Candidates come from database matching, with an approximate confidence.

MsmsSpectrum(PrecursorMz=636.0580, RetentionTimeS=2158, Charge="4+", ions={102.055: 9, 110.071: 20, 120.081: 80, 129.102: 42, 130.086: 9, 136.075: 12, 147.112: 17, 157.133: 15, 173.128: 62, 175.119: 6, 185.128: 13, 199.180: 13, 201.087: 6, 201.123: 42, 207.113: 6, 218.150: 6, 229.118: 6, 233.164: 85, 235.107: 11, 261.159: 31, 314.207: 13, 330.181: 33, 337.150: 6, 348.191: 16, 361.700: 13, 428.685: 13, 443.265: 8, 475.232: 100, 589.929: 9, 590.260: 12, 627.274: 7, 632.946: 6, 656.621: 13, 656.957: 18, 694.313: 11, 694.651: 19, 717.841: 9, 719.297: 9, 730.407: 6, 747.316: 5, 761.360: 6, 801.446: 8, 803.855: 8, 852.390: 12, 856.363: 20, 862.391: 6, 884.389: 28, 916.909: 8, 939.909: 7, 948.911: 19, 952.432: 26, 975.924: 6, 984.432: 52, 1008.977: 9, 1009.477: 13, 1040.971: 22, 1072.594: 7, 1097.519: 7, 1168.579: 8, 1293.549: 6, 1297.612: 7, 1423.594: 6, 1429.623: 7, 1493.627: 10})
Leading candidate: IFSIIAEGEM(+15.99)HEAIKHEDPC(+57.02)AK
How sure: high, 99%
Mods: oxidation on M10 and carbamidomethylation on C20
Explained intensity: 82%
Bond coverage: 15 of 21
Source protein: Importin-5 (IPO5, O00410)
Protein positions: 1038-1059
Precursor neutral mass: 2540.203 Da
Interpreted peaks: 147.112 y1; 218.150 y2; 475.232 y4; 590.260 y5; 719.297 y6; 856.363 y7; 428.685 y7²⁺; 1168.579 y10; 1297.612 y11; 717.841 y12²⁺; 884.389 y15²⁺; 589.929 y15³⁺; 948.911 y16²⁺; 632.946 y16³⁺; 984.432 y17²⁺; 656.621 y17³⁺; 1040.971 y18²⁺; 694.313 y18³⁺; 1097.519 y19²⁺; 261.159 b2; 348.191 b3; 129.102 y1-H2O; 130.086 y1-NH3; 201.123 y2-NH3; 852.390 y15-CH4SO²⁺; 916.909 y16-CH4SO²⁺; 939.909 y16-H2O²⁺; 952.432 y17-CH4SO²⁺; 975.924 y17-NH3²⁺; 1008.977 y18-CH4SO²⁺; 330.181 b3-H2O; 443.265 b4-H2O; 233.164 a2; 157.133 internal-IA-CO; 185.128 internal-IA; 201.087 internal-AE; 207.113 internal-FS-CO; 235.107 internal-FS; 314.207 internal-SII; 102.055 Imm-E; 110.071 Imm-H; 120.081 Imm-F; 656.957 y17³⁺ isotope; 694.651 y18³⁺ isotope; 1009.477 y18-CH4SO²⁺ isotope

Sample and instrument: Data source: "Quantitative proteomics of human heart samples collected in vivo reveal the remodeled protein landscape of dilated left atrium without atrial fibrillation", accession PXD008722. The material is from Homo sapiens. Sample conditions: material: right atrium biopsy; clinical group: mitral valve regurgitation; fraction: 2. Protein digestion was performed with trypsin. Run on Q Exactive, fragmented with HCD.